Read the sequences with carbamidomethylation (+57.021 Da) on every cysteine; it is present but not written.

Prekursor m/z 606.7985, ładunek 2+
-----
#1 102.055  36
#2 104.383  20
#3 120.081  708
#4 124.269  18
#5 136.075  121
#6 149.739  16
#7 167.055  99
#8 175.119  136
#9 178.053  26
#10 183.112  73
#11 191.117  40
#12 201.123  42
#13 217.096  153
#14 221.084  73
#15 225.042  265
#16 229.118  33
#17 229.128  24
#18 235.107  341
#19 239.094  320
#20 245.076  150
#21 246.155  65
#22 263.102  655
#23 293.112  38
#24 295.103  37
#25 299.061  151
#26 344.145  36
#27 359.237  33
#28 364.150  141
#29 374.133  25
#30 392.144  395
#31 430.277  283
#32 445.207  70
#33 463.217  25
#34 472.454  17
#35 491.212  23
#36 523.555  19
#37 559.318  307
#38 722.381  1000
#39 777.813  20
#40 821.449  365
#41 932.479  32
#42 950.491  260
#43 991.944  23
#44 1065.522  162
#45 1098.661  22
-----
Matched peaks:
m/z 175.119: y1 +R
m/z 246.155: y2 +A
m/z 359.237: y3 +L
m/z 430.277: y4 +A
m/z 559.318: y5 +E
m/z 722.381: y6 +Y
m/z 821.449: y7 +V
m/z 950.491: y8 +E
m/z 1065.522: y9 +D
m/z 263.102: b2 +FD
m/z 392.144: b3 +E
m/z 491.212: b4 +V
m/z 229.128: y2-NH3
m/z 932.479: y8-H2O
m/z 374.133: b3-H2O
m/z 235.107: a2
m/z 364.150: a3
m/z 463.217: a4
m/z 201.123: internal-EV-CO
m/z 229.118: internal-EV
m/z 245.076: internal-DE
m/z 293.112: internal-YE
m/z 344.145: internal-DEV
m/z 102.055: imm(E)
m/z 120.081: imm(F)
m/z 136.075: imm(Y)
Putative peptide: FDEVYEALAR, high
Modified residues: none; Monoisotopic mass: 1211.5823 Da; Error: +0.2 ppm; Share of listed intensity explained: 79%; Backbone bonds with an ion: 9 of 9; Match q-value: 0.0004; Order not shown by the fragments: none

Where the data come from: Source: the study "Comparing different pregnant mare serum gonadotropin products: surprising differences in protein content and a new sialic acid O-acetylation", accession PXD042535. Sample organism: Equus caballus. Conditions of this sample: material: pregnant mare serum gonadotropin product; product: company D. Protein cleavage by trypsin. Data were collected on Q Exactive.